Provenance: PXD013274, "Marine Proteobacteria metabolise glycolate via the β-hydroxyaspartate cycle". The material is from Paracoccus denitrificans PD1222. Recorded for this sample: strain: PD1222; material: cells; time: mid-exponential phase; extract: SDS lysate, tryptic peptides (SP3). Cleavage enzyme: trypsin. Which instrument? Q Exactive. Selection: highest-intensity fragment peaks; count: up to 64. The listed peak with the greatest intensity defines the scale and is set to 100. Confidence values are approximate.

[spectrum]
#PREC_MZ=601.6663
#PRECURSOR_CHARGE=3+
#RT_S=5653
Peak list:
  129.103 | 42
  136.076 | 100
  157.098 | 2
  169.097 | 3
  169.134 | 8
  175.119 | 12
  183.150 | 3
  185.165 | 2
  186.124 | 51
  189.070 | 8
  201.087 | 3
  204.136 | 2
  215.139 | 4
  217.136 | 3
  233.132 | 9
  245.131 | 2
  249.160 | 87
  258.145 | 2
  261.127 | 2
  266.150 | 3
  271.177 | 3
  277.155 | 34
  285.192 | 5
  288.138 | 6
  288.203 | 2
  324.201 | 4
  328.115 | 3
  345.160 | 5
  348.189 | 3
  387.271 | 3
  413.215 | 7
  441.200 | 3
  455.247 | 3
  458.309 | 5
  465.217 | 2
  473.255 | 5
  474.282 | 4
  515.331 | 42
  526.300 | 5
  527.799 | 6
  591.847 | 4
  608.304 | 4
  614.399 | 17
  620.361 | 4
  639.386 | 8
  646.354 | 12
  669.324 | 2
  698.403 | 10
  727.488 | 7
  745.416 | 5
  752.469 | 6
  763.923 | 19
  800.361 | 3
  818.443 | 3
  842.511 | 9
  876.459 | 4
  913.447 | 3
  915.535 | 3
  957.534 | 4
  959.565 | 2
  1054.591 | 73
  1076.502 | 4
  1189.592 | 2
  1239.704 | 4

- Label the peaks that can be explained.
  175.12: y1 +R | 288.20: y2 +L | 387.27: y3 +V | 458.31: y4 +A | 515.33: y5 +G | 614.40: y6 +V | 727.49: y7 +I | 842.51: y8 +D | 957.53: y9 +D | 1054.59: y10 +P | 527.80: y10^2+ | 591.85: y11^2+ +K | 1239.70: y12 +G | 620.36: y12^2+ | 698.40: y14^2+ +GV | 763.92: y15^2+ +M | 277.16: b2 +YL | 465.22: b4 +MG | 1076.50: b10 | 1189.59: b11 +I | 271.18: y2-17 | 249.16: a2 | 129.10: GV-28 internal | 157.10: GV internal | 186.12: GK internal | 189.07: MG internal | 217.14: LM-28 internal | 245.13: LM internal | 285.19: VGK internal | 288.14: MGV internal | 328.12: PDD internal | 345.16: MGVG internal | 441.20: PDDI internal | 136.08: imm Y

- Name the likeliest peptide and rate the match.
    YLMGVGKPDDIVGAVLR	0.99
Looks chimeric with: M[Oxidation]IAELEDAYILLHEK, charge 3, m/z 601.98; its peaks: 261.13: b2 | 413.22: y3 | 526.30: y4 | 639.39: y5 | 752.47: y6 | 915.54: y7